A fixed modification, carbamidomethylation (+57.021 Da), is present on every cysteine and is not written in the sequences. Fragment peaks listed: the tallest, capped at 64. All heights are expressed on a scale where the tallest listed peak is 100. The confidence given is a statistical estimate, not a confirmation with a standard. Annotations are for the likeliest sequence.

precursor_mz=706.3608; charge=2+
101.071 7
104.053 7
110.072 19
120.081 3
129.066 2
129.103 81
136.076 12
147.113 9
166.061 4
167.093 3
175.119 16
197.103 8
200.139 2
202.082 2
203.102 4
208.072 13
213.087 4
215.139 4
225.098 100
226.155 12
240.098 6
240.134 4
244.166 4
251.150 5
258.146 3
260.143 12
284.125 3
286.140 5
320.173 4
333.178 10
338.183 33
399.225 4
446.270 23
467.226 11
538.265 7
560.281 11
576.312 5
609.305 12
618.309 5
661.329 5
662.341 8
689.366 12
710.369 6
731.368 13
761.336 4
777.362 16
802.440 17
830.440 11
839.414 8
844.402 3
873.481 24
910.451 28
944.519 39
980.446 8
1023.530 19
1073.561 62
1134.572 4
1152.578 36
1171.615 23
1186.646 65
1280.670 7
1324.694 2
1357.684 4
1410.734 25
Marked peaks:
imm. M	104.053
y1-H2O+	129.103
imm. Y	136.076
y1+	147.113
y2-H2O+	258.146
b2+	260.143
y3+	333.178
b10-NH3++	560.281
y6+	710.369
y7+	839.414
y8+	910.451
y9+	1023.530
y10-H2O+	1134.572
y10+	1152.578
y11+	1280.670
Sequence: MKEIAETYLGEK (confident, 99%)
Mods: none
Chemical formula: C62H102N14O21S
Mass error: +0.4 ppm
Explained intensity: 27%
Backbone bonds with an ion: 8 of 11
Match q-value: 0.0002

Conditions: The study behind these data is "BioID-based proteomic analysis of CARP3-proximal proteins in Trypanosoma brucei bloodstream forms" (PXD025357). Origin (species): Trypanosoma brucei. Sample conditions: material: cells; time: bloodstream form. Proteins were cut into peptides with trypsin. The instrument in this experiment was Q Exactive. These are deconvoluted peaks, so an ion of higher charge, the precursor included, can appear at its 1+ m/z.